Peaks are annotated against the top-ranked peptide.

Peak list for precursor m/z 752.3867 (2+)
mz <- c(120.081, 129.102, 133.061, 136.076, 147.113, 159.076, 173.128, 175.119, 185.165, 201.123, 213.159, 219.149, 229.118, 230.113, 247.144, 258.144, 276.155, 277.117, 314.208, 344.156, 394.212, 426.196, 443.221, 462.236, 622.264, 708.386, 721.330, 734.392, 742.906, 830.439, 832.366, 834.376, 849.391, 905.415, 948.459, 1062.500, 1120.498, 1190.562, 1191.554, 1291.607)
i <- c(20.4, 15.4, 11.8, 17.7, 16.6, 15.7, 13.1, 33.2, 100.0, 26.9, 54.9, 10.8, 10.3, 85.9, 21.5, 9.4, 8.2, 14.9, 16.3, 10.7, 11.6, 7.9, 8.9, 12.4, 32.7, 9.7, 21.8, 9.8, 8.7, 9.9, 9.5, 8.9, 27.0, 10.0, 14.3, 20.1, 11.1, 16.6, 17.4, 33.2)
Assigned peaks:
| m/z | ion |
|---|---|
| 147.11 | y1 +K |
| 276.16 | y2 +E |
| 462.24 | y3 +W |
| 622.26 | y4 +C(+57.02) |
| 721.33 | y5 +V |
| 849.39 | y6 +Q |
| 948.46 | y7 +V |
| 1062.50 | y8 +N |
| 1190.56 | y10 +GA |
| 1291.61 | y11 +T |
| 213.16 | b2 +IV |
| 314.21 | b3 +T |
| 129.10 | y1-H2O |
| 258.14 | y2-H2O |
| 832.37 | y6-NH3 |
| 185.17 | a2 |
| 159.08 | TG internal |
| 173.13 | VT-CO internal |
| 201.12 | VT internal |
| 230.11 | TGA internal |
| 344.16 | TGAN internal |
Candidates:
* IVTGANVQVC(+57.02)WEK - very strong
Chemical formula: C66H106N18O20S; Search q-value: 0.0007

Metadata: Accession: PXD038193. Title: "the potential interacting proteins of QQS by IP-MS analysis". The sample comes from Arabidopsis thaliana. Sample details: material: anthers; time: flower stage 12-15; genotype: QQS overexpression (35S:QQS-Flag); extract: anti-FLAG immunoprecipitation. Enzymatic digestion was performed using trypsin. Which instrument and fragmentation? LTQ and HCD.